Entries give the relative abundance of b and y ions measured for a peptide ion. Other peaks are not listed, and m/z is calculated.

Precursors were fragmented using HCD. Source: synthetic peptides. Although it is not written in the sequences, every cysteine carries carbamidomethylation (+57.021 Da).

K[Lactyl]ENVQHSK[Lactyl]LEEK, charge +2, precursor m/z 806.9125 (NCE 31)
Masse 147.113 Int. 761 [y1]
Masse 276.155 Int. 894 [y2]
Masse 330.166 Int. 1000 [b2]
Masse 403.219 Int. 22 [y6^2]
Masse 405.198 Int. 411 [y3]
Masse 444.209 Int. 823 [b3]
Masse 471.748 Int. 85 [y7^2]
Masse 518.282 Int. 441 [y4]
Masse 535.777 Int. 51 [y8^2]
Masse 543.277 Int. 523 [b4]
Masse 548.275 Int. 188 [b8^2]
Masse 585.312 Int. 95 [y9^2]
Masse 604.817 Int. 187 [b9^2]
Masse 642.333 Int. 498 [y10^2]
Masse 669.338 Int. 166 [b10^2]
Masse 671.336 Int. 153 [b5]
Masse 706.854 Int. 118 [y11^2]
Masse 718.398 Int. 267 [y5]
Masse 733.860 Int. 71 [b11^2]
Masse 805.430 Int. 819 [y6]
Masse 808.395 Int. 405 [b6]
Masse 895.427 Int. 297 [b7]
Masse 942.489 Int. 950 [y7]
Masse 1070.548 Int. 459 [y8]
Masse 1095.543 Int. 206 [b8]
Masse 1169.616 Int. 167 [y9]
Masse 1208.627 Int. 222 [b9]
Masse 1283.659 Int. 501 [y10]
Masse 1337.670 Int. 353 [b10]
Masse 1412.702 Int. 52 [y11]
Masse 1466.712 Int. 269 [b11]

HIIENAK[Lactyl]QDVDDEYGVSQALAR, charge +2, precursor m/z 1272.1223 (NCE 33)
Masse 175.119 Int. 632 [y1]
Masse 246.156 Int. 92 [y2]
Masse 251.150 Int. 1000 [b2]
Masse 359.240 Int. 88 [y3]
Masse 364.234 Int. 188 [b3]
Masse 430.277 Int. 87 [y4]
Masse 493.277 Int. 211 [b4]
Masse 607.320 Int. 119 [b5]
Masse 645.368 Int. 271 [y6]
Masse 678.357 Int. 181 [b6]
Masse 744.436 Int. 87 [y7]
Masse 801.458 Int. 295 [y8]
Masse 878.473 Int. 159 [b7]
Masse 964.521 Int. 201 [y9]
Masse 1006.532 Int. 119 [b8]
Masse 1093.564 Int. 290 [y10]
Masse 1121.559 Int. 146 [b9]
Masse 1208.591 Int. 462 [y11]
Masse 1323.618 Int. 265 [y12]
Masse 1422.686 Int. 209 [y13]
Masse 1537.713 Int. 232 [y14]
Masse 1665.771 Int. 177 [y15]
Masse 1865.888 Int. 88 [y16]

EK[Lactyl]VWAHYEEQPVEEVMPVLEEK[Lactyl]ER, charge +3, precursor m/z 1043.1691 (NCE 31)
Masse 175.119 Int. 204 [y1]
Masse 308.160 Int. 6 [b4^2]
Masse 317.164 Int. 14 [y4^2]
Masse 330.166 Int. 74 [b2]
Masse 429.234 Int. 17 [b3]
Masse 438.227 Int. 2 [y6^2]
Masse 504.278 Int. 49 [y3]
Masse 536.288 Int. 239 [y8^2]
Masse 601.808 Int. 57 [y9^2]
Masse 615.314 Int. 18 [b4]
Masse 622.783 Int. 12 [b9^2]
Masse 633.320 Int. 67 [y4]
Masse 686.812 Int. 154 [b10^2]
Masse 735.338 Int. 45 [b11^2]
Masse 762.363 Int. 121 [y5]
Masse 780.385 Int. 8 [y12^2]
Masse 784.873 Int. 49 [b12^2]
Masse 823.410 Int. 32 [b6]
Masse 849.394 Int. 71 [b13^2]
Masse 875.447 Int. 124 [y6]
Masse 878.445 Int. 40 [y14^2]
Masse 913.915 Int. 166 [b14^2]
Masse 963.449 Int. 4 [b15^2]
Masse 974.515 Int. 72 [y7]
Masse 986.473 Int. 40 [b7]
Masse 1071.568 Int. 1000 [y8]
Masse 1077.496 Int. 9 [b17^2]
Masse 1127.030 Int. 16 [b18^2]
Masse 1202.609 Int. 314 [y9]
Masse 1244.558 Int. 62 [b9]
Masse 1301.677 Int. 81 [y10]
Masse 1372.617 Int. 365 [b10]
Masse 1430.720 Int. 14 [y11]
Masse 1499.729 Int. 5 [y23^2]
Masse 1559.762 Int. 19 [y12]
Masse 1568.738 Int. 32 [b12]

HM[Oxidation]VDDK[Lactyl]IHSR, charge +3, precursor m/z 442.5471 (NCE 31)
Masse 175.119 Int. 717 [y1]
Masse 200.109 Int. 396 [y3^2]
Masse 256.651 Int. 59 [y4^2]
Masse 262.151 Int. 487 [y2]
Masse 285.102 Int. 71 [b2]
Masse 356.709 Int. 103 [y5^2]
Masse 384.170 Int. 30 [b3]
Masse 399.210 Int. 1000 [y3]
Masse 414.222 Int. 194 [y6^2]
Masse 471.736 Int. 184 [y7^2]
Masse 499.197 Int. 66 [b4]
Masse 521.270 Int. 154 [y8^2]
Masse 594.788 Int. 226 [y9^2]
Masse 614.224 Int. 62 [b5]
Masse 712.410 Int. 43 [y5]
Masse 814.340 Int. 188 [b6]
Masse 827.437 Int. 36 [y6]
Masse 927.424 Int. 28 [b7]
Masse 942.464 Int. 211 [y7]
Masse 1041.532 Int. 31 [y8]

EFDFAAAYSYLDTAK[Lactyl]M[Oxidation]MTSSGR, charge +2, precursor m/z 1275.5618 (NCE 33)
Masse 175.119 Int. 500 [y1]
Masse 277.118 Int. 1000 [b2]
Masse 392.145 Int. 406 [b3]
Masse 539.214 Int. 347 [b4]

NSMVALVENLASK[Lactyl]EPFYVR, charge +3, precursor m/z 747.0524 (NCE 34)
Masse 175.119 Int. 216 [y1]
Masse 202.082 Int. 182 [b2]
Masse 274.187 Int. 111 [y2]
Masse 333.123 Int. 358 [b3]
Masse 341.190 Int. 81 [y5^2]
Masse 432.191 Int. 101 [b4]
Masse 437.251 Int. 123 [y3]
Masse 503.228 Int. 111 [b5]
Masse 584.319 Int. 89 [y4]
Masse 616.312 Int. 140 [b6]
Masse 681.372 Int. 1000 [y5]
Masse 698.367 Int. 59 [y11^2]
Masse 715.371 Int. 77 [b13^2]
Masse 715.381 Int. 77 [b7]
Masse 810.414 Int. 409 [y6]
Masse 812.422 Int. 149 [y13^2]
Masse 844.423 Int. 53 [b8]
Masse 958.466 Int. 56 [b9]
Masse 1010.531 Int. 205 [y7]
Masse 1071.550 Int. 30 [b10]
Masse 1097.563 Int. 653 [y8]
Masse 1142.587 Int. 12 [b11]
Masse 1168.600 Int. 615 [y9]
Masse 1281.684 Int. 59 [y10]
Masse 1395.727 Int. 72 [y11]
Masse 1524.769 Int. 47 [y12]

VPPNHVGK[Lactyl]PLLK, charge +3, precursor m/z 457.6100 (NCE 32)
Masse 147.113 Int. 1000 [y1]
Masse 187.144 Int. 39 [y3^2]
Masse 197.128 Int. 266 [b2]
Masse 260.197 Int. 239 [y2]
Masse 373.281 Int. 26 [y3]
Masse 413.773 Int. 23 [y7^2]
Masse 470.334 Int. 231 [y4]
Masse 482.303 Int. 222 [y8^2]
Masse 499.775 Int. 33 [b9^2]
Masse 539.324 Int. 245 [y9^2]
Masse 587.851 Int. 510 [y10^2]
Masse 636.377 Int. 333 [y11^2]
Masse 644.352 Int. 29 [b6]
Masse 670.450 Int. 47 [y5]
Masse 727.471 Int. 318 [y6]
Masse 826.540 Int. 167 [y7]
Masse 901.489 Int. 8 [b8]
Masse 963.599 Int. 119 [y8]

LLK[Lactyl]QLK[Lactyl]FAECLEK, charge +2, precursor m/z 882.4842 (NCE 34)
Masse 147.113 Int. 290 [y1]
Masse 227.175 Int. 342 [b2]
Masse 276.155 Int. 296 [y2]
Masse 389.239 Int. 195 [y3]
Masse 427.292 Int. 1000 [b3]
Masse 555.350 Int. 274 [b4]
Masse 668.434 Int. 87 [b5]

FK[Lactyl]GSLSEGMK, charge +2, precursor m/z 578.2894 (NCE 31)
Masse 147.113 Int. 353 [y1]
Masse 278.153 Int. 44 [y2]
Masse 335.175 Int. 188 [y3]
Masse 346.684 Int. 3 [b6^2]
Masse 348.192 Int. 231 [b2]
Masse 376.186 Int. 6 [y7^2]
Masse 405.213 Int. 43 [b3]
Masse 411.206 Int. 8 [b7^2]
Masse 464.217 Int. 115 [y4]
Masse 504.755 Int. 140 [y9^2]
Masse 551.249 Int. 121 [y5]
Masse 605.329 Int. 1 [b5]
Masse 664.333 Int. 40 [y6]
Masse 751.365 Int. 93 [y7]
Masse 808.387 Int. 1000 [y8]
Masse 878.425 Int. 19 [b8]
Masse 1008.503 Int. 134 [y9]

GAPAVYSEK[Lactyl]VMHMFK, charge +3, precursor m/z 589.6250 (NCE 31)
Masse 129.066 Int. 806 [b2]
Masse 147.113 Int. 725 [y1]
Masse 213.114 Int. 162 [y3^2]
Masse 226.119 Int. 331 [b3]
Masse 281.644 Int. 71 [y4^2]
Masse 294.181 Int. 361 [y2]
Masse 297.156 Int. 202 [b4]
Masse 347.164 Int. 389 [y5^2]
Masse 396.224 Int. 39 [b5]
Masse 396.698 Int. 28 [y6^2]
Masse 425.222 Int. 535 [y3]
Masse 488.243 Int. 114 [b9^2]
Masse 496.756 Int. 204 [y7^2]
Masse 559.287 Int. 48 [b6]
Masse 561.278 Int. 172 [y8^2]
Masse 562.281 Int. 666 [y4]
Masse 603.297 Int. 99 [b11^2]
Masse 604.794 Int. 371 [y9^2]
Masse 686.325 Int. 1000 [y10^2]
Masse 693.321 Int. 770 [y5]
Masse 735.860 Int. 607 [y11^2]
Masse 771.378 Int. 516 [y12^2]
Masse 792.390 Int. 988 [y6]
Masse 819.905 Int. 470 [y13^2]
Masse 992.506 Int. 291 [y7]
Masse 1121.548 Int. 119 [y8]
Masse 1208.580 Int. 369 [y9]
Masse 1371.644 Int. 265 [y10]
Masse 1470.712 Int. 76 [y11]

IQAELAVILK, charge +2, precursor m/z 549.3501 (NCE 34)
Masse 147.113 Int. 388 [y1]
Masse 242.150 Int. 589 [b2]
Masse 260.197 Int. 258 [y2]
Masse 313.187 Int. 122 [b3]
Masse 373.281 Int. 276 [y3]
Masse 442.230 Int. 36 [b4]
Masse 472.349 Int. 145 [y4]
Masse 543.386 Int. 256 [y5]
Masse 656.471 Int. 170 [y6]
Masse 785.513 Int. 213 [y7]
Masse 856.550 Int. 1000 [y8]
Masse 984.609 Int. 151 [y9]